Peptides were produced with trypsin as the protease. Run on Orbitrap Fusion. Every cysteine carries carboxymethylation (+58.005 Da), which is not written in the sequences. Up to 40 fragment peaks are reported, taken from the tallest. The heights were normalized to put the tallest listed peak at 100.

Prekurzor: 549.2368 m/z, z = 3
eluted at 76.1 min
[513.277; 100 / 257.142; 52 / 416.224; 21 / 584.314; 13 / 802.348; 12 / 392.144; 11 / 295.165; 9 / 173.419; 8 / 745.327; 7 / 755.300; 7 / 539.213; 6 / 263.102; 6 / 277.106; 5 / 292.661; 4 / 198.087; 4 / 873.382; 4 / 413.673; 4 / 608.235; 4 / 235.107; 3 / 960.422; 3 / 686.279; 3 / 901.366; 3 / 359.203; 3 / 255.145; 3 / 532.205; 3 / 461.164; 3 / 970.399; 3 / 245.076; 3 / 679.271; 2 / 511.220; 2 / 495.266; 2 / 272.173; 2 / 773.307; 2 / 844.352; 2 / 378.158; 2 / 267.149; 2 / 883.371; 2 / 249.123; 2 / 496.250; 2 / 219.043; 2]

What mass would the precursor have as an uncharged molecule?
M = (m/z − 1.00728) × 3 = 1644.689 Da.

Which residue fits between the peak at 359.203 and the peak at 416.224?
gap=57.021; residue=glycine (G); residue mass=57.021

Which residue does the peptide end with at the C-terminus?
Arginine, symbol R.

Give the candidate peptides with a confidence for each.
FDEFFSAGCAPGSPR
Est. probability: 99%

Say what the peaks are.
272.17 (y2) | 359.20 (y3) | 416.22 (y4) | 513.28 (y5) | 257.14 (y5^2) | 584.31 (y6) | 292.66 (y6^2) | 745.33 (y7) | 802.35 (y8) | 873.38 (y9) | 960.42 (y10) | 263.10 (b2) | 392.14 (b3) | 539.21 (b4) | 686.28 (b5) | 773.31 (b6) | 844.35 (b7) | 901.37 (b8) | 255.15 (y2-NH3) | 495.27 (y5-H2O) | 496.25 (y5-NH3) | 755.30 (b6-H2O) | 235.11 (a2) | 511.22 (a4) | 219.04 (int GC) | 245.08 (int DE)

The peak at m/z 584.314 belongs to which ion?
What appears at m/z 584.314 is y6, namely the last 6 residues (APGSPR), charge 1+.